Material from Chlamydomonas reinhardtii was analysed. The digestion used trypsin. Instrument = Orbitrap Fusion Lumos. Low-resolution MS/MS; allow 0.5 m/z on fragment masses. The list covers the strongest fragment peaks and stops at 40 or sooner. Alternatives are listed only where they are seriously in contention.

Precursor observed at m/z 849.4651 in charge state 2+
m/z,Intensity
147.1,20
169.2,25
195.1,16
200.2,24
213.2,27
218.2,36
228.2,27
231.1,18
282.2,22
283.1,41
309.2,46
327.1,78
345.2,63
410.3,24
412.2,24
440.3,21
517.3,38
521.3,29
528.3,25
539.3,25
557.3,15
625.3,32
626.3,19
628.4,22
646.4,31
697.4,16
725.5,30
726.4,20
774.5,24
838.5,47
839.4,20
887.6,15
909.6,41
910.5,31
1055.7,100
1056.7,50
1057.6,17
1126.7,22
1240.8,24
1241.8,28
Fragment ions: 147.1 = y1, 218.2 = y2, 517.3 = y4, 646.4 = y5, 774.5 = y6, 887.6 = y7, 1055.7 = y9, 528.3 = y9 2+, 1126.7 = y10, 1240.8 = y11, 231.1 = b2, 345.2 = b3, 200.2 = y2-H2O, 628.4 = y5-H2O, 213.2 = b2-H2O, 327.1 = b3-H2O, 440.3 = b4-H2O, 625.3 = b6-H2O, 1056.7 = y9 isotope
ID: ETNLNAPAIKEWLAK, near certain, 99%
Mods: none
Calculated mass: 1696.9148 Da
Precursor error: +0.5 ppm
Intensity explained: 54%
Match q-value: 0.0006
Source protein: 30S ribosomal protein S16, chloroplastic (CHLRE_12g494450v5, A8JDN8)
Residues: 80-94
Organism: Chlamydomonas reinhardtii